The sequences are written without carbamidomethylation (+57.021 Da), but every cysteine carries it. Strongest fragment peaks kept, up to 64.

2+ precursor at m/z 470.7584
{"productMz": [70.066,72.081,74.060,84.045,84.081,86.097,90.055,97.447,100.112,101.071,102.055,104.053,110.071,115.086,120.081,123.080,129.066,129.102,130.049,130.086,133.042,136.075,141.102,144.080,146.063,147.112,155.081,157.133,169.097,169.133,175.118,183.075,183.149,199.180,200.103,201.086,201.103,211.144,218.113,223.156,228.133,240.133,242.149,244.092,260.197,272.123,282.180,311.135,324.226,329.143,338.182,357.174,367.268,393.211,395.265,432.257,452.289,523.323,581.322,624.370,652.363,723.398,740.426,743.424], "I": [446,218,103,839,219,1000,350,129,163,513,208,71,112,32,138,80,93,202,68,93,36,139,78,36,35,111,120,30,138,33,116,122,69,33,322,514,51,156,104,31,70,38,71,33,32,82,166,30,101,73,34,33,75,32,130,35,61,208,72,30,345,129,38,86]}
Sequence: APLLQEAQA
Chance of being right: 99%
Mods: none
Chemical formula: C41H69N11O14
Calculated monoisotopic mass: 939.5025 Da
Bonds covered: 7 of 8
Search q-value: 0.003
From protein: 5'-nucleotidase domain-containing protein 3 (Nt5dc3, Q3UHB1)
Species: Mus musculus
Termini: one end was not made by the enzyme
Peaks accounted for: 86.10 imm L/I | 84.05 imm E-H2O | 201.09 y2-NH3 | 101.07 imm Q | 70.07 imm P | 90.06 y1 | 652.36 b6 | 200.10 y2-H2O | 523.32 b5 | 102.06 imm E | 282.18 b3 | 169.10 b2 | 395.27 b4 | 723.40 b7 | 218.11 y2 | 324.23 int(PLL) | 272.12 y3-NH3 | 141.10 a2 | 367.27 a4 | 329.14 int(QEA) | 452.29 int(PLLQ) | 311.14 int(QEA-H2O) | 624.37 a6

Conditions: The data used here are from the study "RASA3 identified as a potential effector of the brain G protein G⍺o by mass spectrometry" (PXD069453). The sample under study is from Mus musculus. The sample: material: whole brain lysate immunoprecipitate; treatment: control IgG IP; extract: gel plug in-gel tryptic digest. The proteins were cleaved with trypsin. Note that the data were acquired on Q Exactive Plus with HCD fragmentation.